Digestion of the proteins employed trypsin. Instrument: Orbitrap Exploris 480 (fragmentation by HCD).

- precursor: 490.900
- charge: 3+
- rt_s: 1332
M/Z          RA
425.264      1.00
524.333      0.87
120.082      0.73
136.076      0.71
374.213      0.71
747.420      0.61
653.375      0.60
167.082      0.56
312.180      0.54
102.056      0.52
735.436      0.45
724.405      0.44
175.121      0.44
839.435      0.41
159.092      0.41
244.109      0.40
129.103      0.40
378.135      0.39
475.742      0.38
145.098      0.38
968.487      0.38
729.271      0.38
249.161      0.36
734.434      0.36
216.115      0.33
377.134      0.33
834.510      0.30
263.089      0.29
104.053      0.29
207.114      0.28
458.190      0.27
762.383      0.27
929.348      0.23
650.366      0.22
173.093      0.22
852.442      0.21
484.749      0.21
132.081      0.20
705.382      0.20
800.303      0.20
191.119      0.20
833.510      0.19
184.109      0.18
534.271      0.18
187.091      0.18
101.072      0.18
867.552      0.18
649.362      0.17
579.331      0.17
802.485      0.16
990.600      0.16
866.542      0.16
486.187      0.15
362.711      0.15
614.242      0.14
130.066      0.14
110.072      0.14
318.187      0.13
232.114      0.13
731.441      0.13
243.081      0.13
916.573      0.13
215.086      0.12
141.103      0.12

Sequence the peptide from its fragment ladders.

The precursor sits at m/z 490.900 with charge 3+, so the neutral mass is 1469.678 Da.

y series from the C-terminal end, starting value H2O + H+ (19.018):
y1 175.121: +156.103 = R
y2 312.180: +137.059 = H
y3 425.264: +113.084 = L/I
y4 524.333: +99.069 = V
y5 653.375: +129.042 = E
y6 724.405: +71.030 = A
y7 839.435: +115.030 = D
y8 968.487: +129.052 = E
From the last y ion to the whole peptide (MH+): 502.20 = a gap, not read here

That gives <502.20>EDAEVLHR; these steps do not settle the rest. Read L as L or I.

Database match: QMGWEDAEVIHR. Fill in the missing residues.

Gap 502.20 -> QMGW (502.200)
Total: 1469.672 Da calculated, 1469.678 Da from the precursor.

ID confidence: confident, 99%
Fragment matches:
  175.121 y1
  312.180 y2
  425.264 y3
  524.333 y4
  653.375 y5
  724.405 y6
  362.711 y6^2
  839.435 y7
  968.487 y8
  484.749 y8^2
  318.187 y5-18^2
  475.742 y8-18^2
  243.081 b2-17
  486.187 b4-17
  614.242 b5-18
  729.271 b6-18
  800.303 b7-18
  929.348 b8-18
  101.072 a1
  232.114 a2
  102.056 imm. E
  104.053 imm. M
  110.072 imm. H
  159.092 imm. W